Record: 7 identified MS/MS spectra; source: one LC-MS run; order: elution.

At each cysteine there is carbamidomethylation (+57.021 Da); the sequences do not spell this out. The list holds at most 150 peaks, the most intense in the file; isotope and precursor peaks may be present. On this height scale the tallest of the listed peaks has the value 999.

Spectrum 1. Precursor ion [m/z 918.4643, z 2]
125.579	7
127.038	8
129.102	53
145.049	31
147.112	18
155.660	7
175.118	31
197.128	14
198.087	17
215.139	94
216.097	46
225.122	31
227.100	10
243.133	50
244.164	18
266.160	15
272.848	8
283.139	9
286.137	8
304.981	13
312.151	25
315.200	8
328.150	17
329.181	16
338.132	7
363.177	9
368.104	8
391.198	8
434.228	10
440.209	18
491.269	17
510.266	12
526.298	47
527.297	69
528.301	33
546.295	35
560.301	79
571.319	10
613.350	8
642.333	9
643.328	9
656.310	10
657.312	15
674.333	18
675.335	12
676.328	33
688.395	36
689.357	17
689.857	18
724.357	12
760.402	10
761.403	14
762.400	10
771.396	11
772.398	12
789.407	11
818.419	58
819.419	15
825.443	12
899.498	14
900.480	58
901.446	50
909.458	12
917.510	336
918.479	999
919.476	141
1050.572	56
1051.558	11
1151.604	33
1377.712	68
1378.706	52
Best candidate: EISQPETPQHKPSTQK picked at isotope +1, 0.99
PTMs: none; Calculated mass: 1833.9221 Da; Measured neutral mass: 1834.914 Da (M+1 peak)
Annotation:
m/z 147.11: y(1)
m/z 560.30: y(5)
m/z 688.40: y(6)
m/z 825.44: y(7)
m/z 1050.57: y(9)
m/z 1151.60: y(10)
m/z 1377.71: y(12)
m/z 689.36: y(12)(2+)
m/z 243.13: b(2)
m/z 129.10: y(1)-18
m/z 225.12: b(2)-18
m/z 312.15: b(3)-18
m/z 440.21: b(4)-18
m/z 215.14: a(2)
m/z 909.46: parent-17(2+)
m/z 286.14: PST internal
m/z 328.15: PET internal
m/z 329.18: ISQ internal
m/z 363.18: PQH internal
m/z 491.27: PQHK internal
m/z 689.86: y(12)(2+) iso1
m/z 1378.71: y(12) iso1

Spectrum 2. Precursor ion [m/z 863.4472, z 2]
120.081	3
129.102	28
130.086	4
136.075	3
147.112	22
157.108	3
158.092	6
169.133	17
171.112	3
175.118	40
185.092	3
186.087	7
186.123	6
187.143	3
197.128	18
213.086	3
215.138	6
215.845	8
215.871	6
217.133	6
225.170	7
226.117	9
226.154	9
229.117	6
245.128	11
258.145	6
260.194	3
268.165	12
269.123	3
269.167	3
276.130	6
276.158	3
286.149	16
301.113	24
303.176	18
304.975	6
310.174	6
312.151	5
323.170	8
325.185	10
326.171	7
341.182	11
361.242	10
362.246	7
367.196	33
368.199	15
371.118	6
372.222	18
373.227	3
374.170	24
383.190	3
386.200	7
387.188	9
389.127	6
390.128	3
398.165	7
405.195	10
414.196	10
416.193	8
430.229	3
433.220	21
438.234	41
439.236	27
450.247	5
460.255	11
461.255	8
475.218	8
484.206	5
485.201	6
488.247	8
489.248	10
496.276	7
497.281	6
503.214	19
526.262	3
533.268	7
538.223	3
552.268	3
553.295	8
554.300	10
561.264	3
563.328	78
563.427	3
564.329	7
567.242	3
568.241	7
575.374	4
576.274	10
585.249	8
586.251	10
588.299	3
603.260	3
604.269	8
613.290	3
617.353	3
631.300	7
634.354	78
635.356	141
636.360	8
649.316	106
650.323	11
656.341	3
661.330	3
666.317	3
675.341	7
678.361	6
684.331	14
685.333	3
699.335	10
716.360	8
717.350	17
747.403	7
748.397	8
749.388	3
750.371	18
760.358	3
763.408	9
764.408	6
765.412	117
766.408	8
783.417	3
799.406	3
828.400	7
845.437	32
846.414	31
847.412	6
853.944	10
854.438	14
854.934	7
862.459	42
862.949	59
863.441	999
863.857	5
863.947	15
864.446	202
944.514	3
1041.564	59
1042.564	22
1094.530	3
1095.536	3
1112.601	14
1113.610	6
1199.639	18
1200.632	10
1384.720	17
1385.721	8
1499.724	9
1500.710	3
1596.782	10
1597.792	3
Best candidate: KPDGQSAPVGLVSGEQR picked at isotope +1, 0.99
PTMs: none; Calculated mass: 1723.8853 Da; Measured neutral mass: 1724.880 Da (M+1 peak)
Annotation:
m/z 175.12: y(1)
m/z 303.18: y(2)
m/z 489.25: y(4)
m/z 576.27: y(5)
m/z 675.34: y(6)
m/z 845.44: y(8)
m/z 944.51: y(9)
m/z 1041.56: y(10)
m/z 1112.60: y(11)
m/z 1199.64: y(12)
m/z 1384.72: y(14)
m/z 1499.72: y(15)
m/z 750.37: y(15)(2+)
m/z 1596.78: y(16)
m/z 226.15: b(2)
m/z 341.18: b(3)
m/z 526.26: b(5)
m/z 613.29: b(6)
m/z 684.33: b(7)
m/z 157.11: y(1)-18
m/z 158.09: y(1)-17
m/z 286.15: y(2)-17
m/z 323.17: b(3)-18
m/z 666.32: b(7)-18
m/z 853.94: parent-18(2+)
m/z 854.44: parent-17(2+)
m/z 862.95: parent(2+)
m/z 268.17: APV internal
m/z 301.11: DGQ internal
m/z 325.19: APVG internal
m/z 398.17: PDGQ internal
m/z 485.20: PDGQS internal
m/z 269.17: APV internal iso1
m/z 685.33: b(7) iso1
m/z 854.93: parent-17(2+) iso1
m/z 1042.56: y(10) iso1
m/z 1113.61: y(11) iso1
m/z 1200.63: y(12) iso1
m/z 1385.72: y(14) iso1
m/z 1597.79: y(16) iso1

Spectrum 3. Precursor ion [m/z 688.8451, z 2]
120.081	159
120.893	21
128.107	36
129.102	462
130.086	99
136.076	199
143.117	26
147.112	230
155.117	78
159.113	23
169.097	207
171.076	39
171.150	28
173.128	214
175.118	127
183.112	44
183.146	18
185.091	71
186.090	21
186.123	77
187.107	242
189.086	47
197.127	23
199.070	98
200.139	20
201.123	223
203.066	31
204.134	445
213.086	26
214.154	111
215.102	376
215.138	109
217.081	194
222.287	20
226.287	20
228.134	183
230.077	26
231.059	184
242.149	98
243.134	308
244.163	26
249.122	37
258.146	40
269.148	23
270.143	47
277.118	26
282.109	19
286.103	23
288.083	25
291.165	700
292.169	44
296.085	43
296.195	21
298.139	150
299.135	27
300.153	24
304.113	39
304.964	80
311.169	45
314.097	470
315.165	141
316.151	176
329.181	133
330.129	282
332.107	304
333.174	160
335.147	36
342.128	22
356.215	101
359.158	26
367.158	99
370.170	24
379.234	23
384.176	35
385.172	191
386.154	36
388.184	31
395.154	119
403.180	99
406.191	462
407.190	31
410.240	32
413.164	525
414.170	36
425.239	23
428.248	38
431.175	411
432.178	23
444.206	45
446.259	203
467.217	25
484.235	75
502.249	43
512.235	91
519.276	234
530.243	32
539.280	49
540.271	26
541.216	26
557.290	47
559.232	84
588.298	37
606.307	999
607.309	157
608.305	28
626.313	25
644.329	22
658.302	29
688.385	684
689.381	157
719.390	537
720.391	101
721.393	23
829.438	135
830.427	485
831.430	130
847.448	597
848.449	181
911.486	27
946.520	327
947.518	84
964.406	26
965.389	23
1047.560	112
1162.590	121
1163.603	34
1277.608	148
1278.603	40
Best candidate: VN(deam)DTVQISLDSGK, 0.99
PTMs: deamidation on N2; Calculated mass: 1375.6831 Da; Measured neutral mass: 1375.676 Da
Annotation:
m/z 147.11: y(1)
m/z 204.13: y(2)
m/z 291.17: y(3)
m/z 406.19: y(4)
m/z 519.28: y(5)
m/z 606.31: y(6)
m/z 719.39: y(7)
m/z 847.45: y(8)
m/z 946.52: y(9)
m/z 1047.56: y(10)
m/z 1162.59: y(11)
m/z 1277.61: y(12)
m/z 215.10: b(2)
m/z 330.13: b(3)
m/z 431.18: b(4)
m/z 530.24: b(5)
m/z 658.30: b(6)
m/z 129.10: y(1)-18
m/z 130.09: y(1)-17
m/z 186.12: y(2)-18
m/z 388.18: y(4)-18
m/z 502.25: y(5)-17
m/z 588.30: y(6)-18
m/z 829.44: y(8)-18
m/z 830.43: y(8)-17
m/z 413.16: b(4)-18
m/z 512.24: b(5)-18
m/z 187.11: a(2)
m/z 403.18: a(4)
m/z 173.13: TV-28 internal
m/z 183.11: TV-18 internal
m/z 189.09: DT-28 internal
m/z 199.07: DT-18 internal
m/z 200.14: VQ-28 internal
m/z 201.12: TV internal
m/z 203.07: DS internal
m/z 214.15: QI-28 internal
m/z 217.08: DT internal
m/z 228.13: VQ internal
m/z 231.06: N(deam)D internal
m/z 242.15: QI internal
m/z 298.14: DTV-18 internal
m/z 311.17: TVQ-18 internal
m/z 314.10: N(deam)DT-18 internal
m/z 316.15: DTV internal
m/z 329.18: TVQ internal
m/z 332.11: N(deam)DT internal
m/z 428.25: VQIS internal
m/z 444.21: DTVQ internal
m/z 292.17: y(3) iso1
m/z 407.19: y(4) iso1
m/z 414.17: b(4)-18 iso1
m/z 432.18: b(4) iso1
m/z 607.31: y(6) iso1
m/z 720.39: y(7) iso1
m/z 721.39: y(7) iso2
m/z 831.43: y(8)-17 iso1
m/z 848.45: y(8) iso1
m/z 947.52: y(9) iso1
m/z 1163.60: y(11) iso1
m/z 1278.60: y(12) iso1

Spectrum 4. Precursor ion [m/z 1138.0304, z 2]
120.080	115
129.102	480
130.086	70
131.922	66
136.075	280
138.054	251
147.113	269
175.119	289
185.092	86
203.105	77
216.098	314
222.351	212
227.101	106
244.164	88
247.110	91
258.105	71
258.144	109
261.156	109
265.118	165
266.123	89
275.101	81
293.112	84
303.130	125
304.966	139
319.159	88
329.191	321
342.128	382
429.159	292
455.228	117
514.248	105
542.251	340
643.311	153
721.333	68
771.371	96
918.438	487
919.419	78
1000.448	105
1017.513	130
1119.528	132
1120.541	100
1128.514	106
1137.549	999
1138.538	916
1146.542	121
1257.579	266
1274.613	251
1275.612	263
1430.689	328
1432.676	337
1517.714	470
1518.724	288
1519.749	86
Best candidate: SQSPEDLSGVQEVFQTSGHNK picked at isotope +1, 0.99
PTMs: none; Calculated mass: 2273.0560 Da; Measured neutral mass: 2274.046 Da (M+1 peak)
Annotation:
m/z 147.11: y(1)
m/z 261.16: y(2)
m/z 455.23: y(4)
m/z 643.31: y(6)
m/z 771.37: y(7)
m/z 918.44: y(8)
m/z 1017.51: y(9)
m/z 1146.54: y(10)
m/z 1274.61: y(11)
m/z 1430.69: y(13)
m/z 1517.71: y(14)
m/z 216.10: b(2)
m/z 303.13: b(3)
m/z 1000.45: b(10)
m/z 1128.51: b(11)
m/z 1257.58: b(12)
m/z 129.10: y(1)-18
m/z 130.09: y(1)-17
m/z 185.09: SP internal
m/z 227.10: PE internal
m/z 258.14: LSG internal
m/z 342.13: PED internal
m/z 429.16: SPED internal
m/z 120.08: immonium F
m/z 1275.61: y(11) iso1
m/z 1518.72: y(14) iso1

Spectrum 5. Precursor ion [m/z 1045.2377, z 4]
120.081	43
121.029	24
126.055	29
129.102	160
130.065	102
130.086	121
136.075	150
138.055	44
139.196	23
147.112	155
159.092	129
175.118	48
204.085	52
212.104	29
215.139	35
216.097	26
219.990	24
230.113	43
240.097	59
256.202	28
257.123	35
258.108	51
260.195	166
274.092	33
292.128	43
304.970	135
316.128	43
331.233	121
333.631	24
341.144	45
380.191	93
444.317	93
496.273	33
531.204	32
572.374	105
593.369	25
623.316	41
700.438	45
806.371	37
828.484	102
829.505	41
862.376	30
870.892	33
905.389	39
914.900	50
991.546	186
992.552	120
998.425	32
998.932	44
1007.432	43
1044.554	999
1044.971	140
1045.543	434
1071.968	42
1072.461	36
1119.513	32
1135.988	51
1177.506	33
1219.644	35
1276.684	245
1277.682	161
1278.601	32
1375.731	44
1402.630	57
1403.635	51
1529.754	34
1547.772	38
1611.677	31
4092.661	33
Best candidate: ELHKDVRDEESTGDESWEQTQEGDVGDLYQQQLALK picked at isotope +2, 0.98
PTMs: none; Calculated mass: 4174.9203 Da; Measured neutral mass: 4176.922 Da (M+2 peak)
Annotation:
m/z 147.11: y(1)
m/z 260.20: y(2)
m/z 331.23: y(3)
m/z 444.32: y(4)
m/z 572.37: y(5)
m/z 700.44: y(6)
m/z 828.48: y(7)
m/z 991.55: y(8)
m/z 496.27: y(8)(2+)
m/z 1219.64: y(10)
m/z 1276.68: y(11)
m/z 1375.73: y(12)
m/z 1547.77: y(14)
m/z 380.19: b(3)
m/z 623.32: b(5)
m/z 806.37: b(14)(2+)
m/z 870.89: b(15)(2+)
m/z 1007.43: b(17)(2+)
m/z 1071.97: b(18)(2+)
m/z 1135.99: b(19)(2+)
m/z 129.10: y(1)-18
m/z 130.09: y(1)-17
m/z 862.38: b(15)-17(2+)
m/z 905.39: b(16)-18(2+)
m/z 998.43: b(17)-18(2+)
m/z 998.93: b(17)-17(2+)
m/z 1177.51: b(20)-18(2+)
m/z 215.14: a(2)
m/z 212.10: QT-18 internal
m/z 230.11: QT internal
m/z 240.10: EQ-18 internal
m/z 257.12: QQ internal
m/z 258.11: EQ internal
m/z 292.13: YQ internal
m/z 316.13: WE internal
m/z 136.08: immonium Y
m/z 159.09: immonium W
m/z 992.55: y(8) iso1
m/z 1072.46: b(18)(2+) iso1
m/z 1277.68: y(11) iso1

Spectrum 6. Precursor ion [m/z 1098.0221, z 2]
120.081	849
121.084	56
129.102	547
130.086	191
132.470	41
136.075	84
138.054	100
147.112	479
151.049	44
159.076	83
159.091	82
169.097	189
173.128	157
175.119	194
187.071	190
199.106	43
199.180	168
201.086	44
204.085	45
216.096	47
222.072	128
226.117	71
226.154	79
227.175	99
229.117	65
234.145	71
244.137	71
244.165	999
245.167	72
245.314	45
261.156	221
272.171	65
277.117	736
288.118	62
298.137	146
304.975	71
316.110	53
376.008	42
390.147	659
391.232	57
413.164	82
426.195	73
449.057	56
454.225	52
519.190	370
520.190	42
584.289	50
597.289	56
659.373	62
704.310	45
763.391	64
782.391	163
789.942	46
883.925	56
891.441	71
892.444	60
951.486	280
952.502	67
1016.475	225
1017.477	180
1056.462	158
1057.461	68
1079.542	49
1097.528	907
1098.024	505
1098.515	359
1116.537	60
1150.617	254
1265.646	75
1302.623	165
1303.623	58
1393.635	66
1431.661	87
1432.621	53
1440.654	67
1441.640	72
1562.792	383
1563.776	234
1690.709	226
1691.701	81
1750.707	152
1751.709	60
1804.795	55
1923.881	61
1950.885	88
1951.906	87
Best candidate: SRPQTGNEADLFDSGDIFPK picked at isotope +1, 0.85
PTMs: none; Calculated mass: 2193.0338 Da; Measured neutral mass: 2194.030 Da (M+1 peak)
Annotation:
m/z 147.11: y(1)
m/z 244.17: y(2)
m/z 391.23: y(3)
m/z 763.39: y(7)
m/z 244.14: b(2)
m/z 1056.46: b(10)
m/z 1431.66: b(13)
m/z 1690.71: b(16)
m/z 1950.89: b(18)
m/z 129.10: y(1)-18
m/z 130.09: y(1)-17
m/z 226.15: y(2)-18
m/z 316.11: EAD internal
m/z 120.08: immonium F
m/z 121.08: immonium F iso1
m/z 245.17: y(2) iso1
m/z 1057.46: b(10) iso1
m/z 1691.70: b(16) iso1

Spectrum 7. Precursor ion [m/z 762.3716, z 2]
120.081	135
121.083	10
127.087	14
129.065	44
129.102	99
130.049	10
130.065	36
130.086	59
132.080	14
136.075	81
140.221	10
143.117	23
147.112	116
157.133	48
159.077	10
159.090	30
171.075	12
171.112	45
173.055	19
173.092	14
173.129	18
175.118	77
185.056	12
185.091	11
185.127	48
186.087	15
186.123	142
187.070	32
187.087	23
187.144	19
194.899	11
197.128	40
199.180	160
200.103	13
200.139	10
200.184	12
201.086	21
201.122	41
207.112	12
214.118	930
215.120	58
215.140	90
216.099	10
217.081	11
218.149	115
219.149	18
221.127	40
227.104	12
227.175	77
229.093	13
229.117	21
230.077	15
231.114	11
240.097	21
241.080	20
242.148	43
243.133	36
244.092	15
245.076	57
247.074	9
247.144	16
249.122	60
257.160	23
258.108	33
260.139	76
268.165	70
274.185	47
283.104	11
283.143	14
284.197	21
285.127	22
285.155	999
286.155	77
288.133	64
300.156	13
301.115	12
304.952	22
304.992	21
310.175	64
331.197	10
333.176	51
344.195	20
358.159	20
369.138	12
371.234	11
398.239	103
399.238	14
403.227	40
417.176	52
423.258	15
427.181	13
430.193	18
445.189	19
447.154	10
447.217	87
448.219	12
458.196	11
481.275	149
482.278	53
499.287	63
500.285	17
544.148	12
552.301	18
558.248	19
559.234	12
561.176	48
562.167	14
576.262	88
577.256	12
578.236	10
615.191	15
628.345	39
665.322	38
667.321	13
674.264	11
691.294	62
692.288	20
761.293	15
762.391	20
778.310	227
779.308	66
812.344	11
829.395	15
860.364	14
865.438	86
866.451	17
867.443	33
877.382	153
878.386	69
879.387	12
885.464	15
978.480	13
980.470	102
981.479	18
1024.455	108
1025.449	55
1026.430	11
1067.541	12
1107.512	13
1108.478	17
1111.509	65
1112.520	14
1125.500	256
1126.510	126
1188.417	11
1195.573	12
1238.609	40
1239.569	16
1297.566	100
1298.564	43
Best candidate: LIGEMN(deam)SLFDEVR, 0.90
PTMs: deamidation on N6; Calculated mass: 1522.7337 Da; Measured neutral mass: 1522.729 Da
Annotation:
m/z 175.12: y(1)
m/z 274.19: y(2)
m/z 403.23: y(3)
m/z 665.32: y(5)
m/z 865.44: y(7)
m/z 980.47: y(8)
m/z 1111.51: y(9)
m/z 1297.57: y(11)
m/z 227.18: b(2)
m/z 284.20: b(3)
m/z 257.16: y(2)-17
m/z 199.18: a(2)
m/z 120.08: immonium F
m/z 121.08: immonium F iso1
m/z 200.18: a(2) iso1
m/z 981.48: y(8) iso1
m/z 1112.52: y(9) iso1
m/z 1298.56: y(11) iso1

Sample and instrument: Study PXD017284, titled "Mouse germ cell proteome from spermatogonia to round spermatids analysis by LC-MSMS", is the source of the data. The sample analysed here came from Mus musculus. Sample conditions: material: male germ cells; fraction: fraction 1. The digest was prepared with trypsin. Fragmentation: HCD; instrument: Q Exactive HF.